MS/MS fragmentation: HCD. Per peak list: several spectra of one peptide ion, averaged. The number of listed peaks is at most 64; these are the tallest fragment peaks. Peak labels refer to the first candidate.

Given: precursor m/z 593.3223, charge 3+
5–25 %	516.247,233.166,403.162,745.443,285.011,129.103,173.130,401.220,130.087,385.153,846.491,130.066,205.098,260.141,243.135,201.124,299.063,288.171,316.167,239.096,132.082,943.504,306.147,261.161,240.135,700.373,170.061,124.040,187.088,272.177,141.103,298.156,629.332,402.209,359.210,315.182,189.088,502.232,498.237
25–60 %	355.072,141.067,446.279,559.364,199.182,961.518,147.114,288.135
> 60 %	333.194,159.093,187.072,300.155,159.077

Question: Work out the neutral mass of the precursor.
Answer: The calculation (m/z − 1.00728) × 3 returns 1776.945 Da.

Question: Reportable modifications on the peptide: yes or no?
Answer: No, none to report.

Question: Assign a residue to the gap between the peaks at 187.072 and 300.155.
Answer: The observed gap, 113.083, agrees with the residue mass of leucine or isoleucine (L/I), 113.084.

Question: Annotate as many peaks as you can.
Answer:
| m/z | ion |
|---|---|
| 129.10 | y1-H2O |
| 130.09 | y1-NH3 |
| 147.11 | y1 |
| 159.08 | a2 |
| 159.09 | Imm-W |
| 173.13 | int TV-CO |
| 187.07 | b2 |
| 201.12 | int TV |
| 205.10 | int FG |
| 233.17 | int LF-CO |
| 243.14 | int EL |
| 260.14 | int TW-CO |
| 261.16 | int LF |
| 288.14 | int TW |
| 300.16 | b3 |
| 306.15 | int FGT |
| 315.18 | y2-H2O |
| 316.17 | y2-NH3 |
| 333.19 | y2 |
| 385.15 | int DTW-H2O |
| 401.22 | int TWL |
| 403.16 | int DTW |
| 446.28 | y3 |
| 502.23 | int VDTW |
| 516.25 | int DTWL |
| 559.36 | y4 |
| 700.37 | b7-H2O |
| 745.44 | y5 |
| 846.49 | y6 |
| 943.50 | y7-H2O |
| 961.52 | y7 |

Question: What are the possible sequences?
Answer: GELLFGTVDTWLIWK
Match confidence: high, 99%